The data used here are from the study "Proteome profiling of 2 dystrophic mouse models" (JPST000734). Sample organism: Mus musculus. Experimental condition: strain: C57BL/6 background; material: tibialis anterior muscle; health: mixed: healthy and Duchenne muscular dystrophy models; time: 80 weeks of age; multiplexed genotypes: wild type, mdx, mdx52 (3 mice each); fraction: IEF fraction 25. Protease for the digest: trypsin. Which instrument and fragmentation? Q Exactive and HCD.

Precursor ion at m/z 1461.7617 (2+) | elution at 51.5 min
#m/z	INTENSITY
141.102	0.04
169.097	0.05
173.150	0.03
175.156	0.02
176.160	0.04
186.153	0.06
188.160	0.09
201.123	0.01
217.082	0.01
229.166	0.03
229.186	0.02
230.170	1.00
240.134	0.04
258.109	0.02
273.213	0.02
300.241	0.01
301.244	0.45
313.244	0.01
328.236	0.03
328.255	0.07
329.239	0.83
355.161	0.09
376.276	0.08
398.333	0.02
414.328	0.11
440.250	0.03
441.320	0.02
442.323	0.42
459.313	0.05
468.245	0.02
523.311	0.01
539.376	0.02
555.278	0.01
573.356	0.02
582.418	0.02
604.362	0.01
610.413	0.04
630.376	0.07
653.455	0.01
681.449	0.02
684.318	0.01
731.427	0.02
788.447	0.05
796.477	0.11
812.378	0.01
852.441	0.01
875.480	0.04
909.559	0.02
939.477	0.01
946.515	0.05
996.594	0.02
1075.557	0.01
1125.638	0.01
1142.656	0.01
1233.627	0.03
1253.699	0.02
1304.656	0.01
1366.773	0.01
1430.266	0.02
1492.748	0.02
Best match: [+229.1629]-VIPAADLSEQISTAGTEASGTGNM[+15.9949]K[+229.1629]
Match confidence: 99%
PTMs: a TMT 6/10/11-plex tag on the N-terminus, oxidation on M24 and a TMT 6/10/11-plex tag on K25 | Precursor error: +1.1 ppm | Matched intensity: 88% | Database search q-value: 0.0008 | Observed mass: 2921.509 Da | Order taken from the database: S12-A18, G20-N23
Identified fragments:
141.102 → PA-CO internal
169.097 → PA internal
201.123 → LS internal
217.082 → SE internal
230.170 → cleaved tag
240.134 → PAA internal
258.109 → EQ internal
301.244 → a_1+
329.239 → b_1+
355.161 → PAAD internal
376.276 → y_1+
414.328 → a_2+
442.323 → b_2+
459.313 → y_2-CH4SO+
468.245 → PAADL internal
523.311 → y_2+
539.376 → b_3+
555.278 → PAADLS internal
573.356 → y_3-CH4SO+
582.418 → a_4+
610.413 → b_4+
630.376 → y_4-CH4SO+
653.455 → a_5+
681.449 → b_5+
731.427 → y_5-CH4SO+
788.447 → y_6-CH4SO+
796.477 → b_6+
852.441 → y_6+
875.480 → y_7-CH4SO+
909.559 → b_7+
939.477 → y_7+
946.515 → y_8-CH4SO+
996.594 → b_8+
1075.557 → y_9-CH4SO+
1125.638 → b_9+
1233.627 → y_11-CH4SO+
1253.699 → b_10+
1304.656 → y_12-CH4SO+
1366.773 → b_11+
1492.748 → y_14-CH4SO+